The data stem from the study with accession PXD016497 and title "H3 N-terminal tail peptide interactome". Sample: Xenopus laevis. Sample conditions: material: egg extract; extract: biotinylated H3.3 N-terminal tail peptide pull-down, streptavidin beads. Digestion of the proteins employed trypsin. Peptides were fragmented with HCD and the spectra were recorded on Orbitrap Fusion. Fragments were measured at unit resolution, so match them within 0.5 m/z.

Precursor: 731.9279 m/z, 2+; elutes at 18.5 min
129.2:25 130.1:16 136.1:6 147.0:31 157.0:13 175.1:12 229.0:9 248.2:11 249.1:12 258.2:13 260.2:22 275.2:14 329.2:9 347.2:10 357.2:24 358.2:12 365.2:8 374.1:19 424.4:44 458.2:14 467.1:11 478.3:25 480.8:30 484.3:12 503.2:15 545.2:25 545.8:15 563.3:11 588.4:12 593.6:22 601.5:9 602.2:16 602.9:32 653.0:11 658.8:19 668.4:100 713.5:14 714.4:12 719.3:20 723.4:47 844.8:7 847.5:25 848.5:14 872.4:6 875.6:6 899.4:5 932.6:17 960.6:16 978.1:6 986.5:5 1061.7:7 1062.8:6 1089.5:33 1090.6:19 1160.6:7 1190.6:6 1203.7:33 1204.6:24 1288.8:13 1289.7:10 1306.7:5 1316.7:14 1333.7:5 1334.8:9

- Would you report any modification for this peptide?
  None.

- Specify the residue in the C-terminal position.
  K (lysine).

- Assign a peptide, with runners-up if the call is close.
  RHAILQQLENIK (99%)

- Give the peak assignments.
  129.2 a1+ or y1-H2O+; 147.0 y1+; 260.2 y2+; 347.2 b3-H2O+; 357.2 y3-NH3+; 365.2 b3+; 374.1 y3+; 424.4 b7++; 478.3 b4+; 480.8 b8++; 503.2 y4+; 563.3 a5+; 719.3 b6+; 723.4 parent-H2O++; 847.5 b7+; 848.5 b7+ 13C; 872.4 y7+; 932.6 a8+; 960.6 b8+; 1061.7 a9+; 1089.5 b9+; 1090.6 b9+ 13C; 1203.7 b10+; 1204.6 b10+ 13C; 1288.8 y11-H2O+ or a11+; 1306.7 y11+; 1316.7 b11+

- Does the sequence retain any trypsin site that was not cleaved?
  Number missed: 1, directly after R1.

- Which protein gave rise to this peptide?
  Large ribosomal subunit protein uL4B (rpl4-b, P02385), residues 341 to 352; the same sequence is also encoded elsewhere (other genes: 1).

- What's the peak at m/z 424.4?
  The peak at m/z 424.4 comes from b7++, that is, the first 7 residues (RHAILQQ), charge 2+.

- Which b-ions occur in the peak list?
  b3, b4, b6, b7, b8, b9, b10 and b11.